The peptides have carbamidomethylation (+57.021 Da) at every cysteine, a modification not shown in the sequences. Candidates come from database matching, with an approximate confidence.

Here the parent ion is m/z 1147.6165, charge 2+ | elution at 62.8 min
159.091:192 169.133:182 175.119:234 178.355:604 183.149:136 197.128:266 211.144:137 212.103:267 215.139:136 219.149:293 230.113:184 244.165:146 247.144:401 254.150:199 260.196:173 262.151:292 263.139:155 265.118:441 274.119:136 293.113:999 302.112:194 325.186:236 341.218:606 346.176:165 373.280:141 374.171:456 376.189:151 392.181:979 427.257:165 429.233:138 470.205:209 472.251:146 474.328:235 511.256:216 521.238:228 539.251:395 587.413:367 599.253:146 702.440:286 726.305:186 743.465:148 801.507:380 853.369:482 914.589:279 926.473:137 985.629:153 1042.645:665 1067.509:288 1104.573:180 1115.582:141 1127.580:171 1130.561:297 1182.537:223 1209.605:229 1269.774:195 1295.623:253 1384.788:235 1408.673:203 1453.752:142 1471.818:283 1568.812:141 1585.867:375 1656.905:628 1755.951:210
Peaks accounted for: 260.20 = y2 | 373.28 = y3 | 474.33 = y4 | 587.41 = y5 | 702.44 = y6 | 801.51 = y7 | 914.59 = y8 | 985.63 = y9 | 1042.65 = y10 | 1269.77 = y12 | 1384.79 = y13 | 1471.82 = y14 | 1585.87 = y15 | 1656.91 = y16 | 293.11 = b2 | 392.18 = b3 | 539.25 = b4 | 374.17 = b3-H2O | 521.24 = b4-H2O | 265.12 = a2 | 511.26 = a4 | 197.13 = internal-LT-H2O | 215.14 = internal-LT | 219.15 = internal-VF-CO | 247.14 = internal-VF | 263.14 = internal-YV | 341.22 = internal-GAIV | 429.23 = internal-VDLT
Putative peptide: EYVFVANSDNLGAIVDLTILK
Confidence: very high
Chemical formula: C105H168N24O33
Calculated monoisotopic mass: 2293.2206 Da
Matched intensity: 57%
Bonds covered: 17 of 20
Precursor neutral mass: 2293.218 Da

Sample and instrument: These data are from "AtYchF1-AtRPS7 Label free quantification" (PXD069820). Species of origin: Arabidopsis thaliana. Sample details: material: whole seedlings; time: 11 days old. Digestion protease: trypsin. MS instrument: Orbitrap Fusion Lumos | fragmentation: HCD.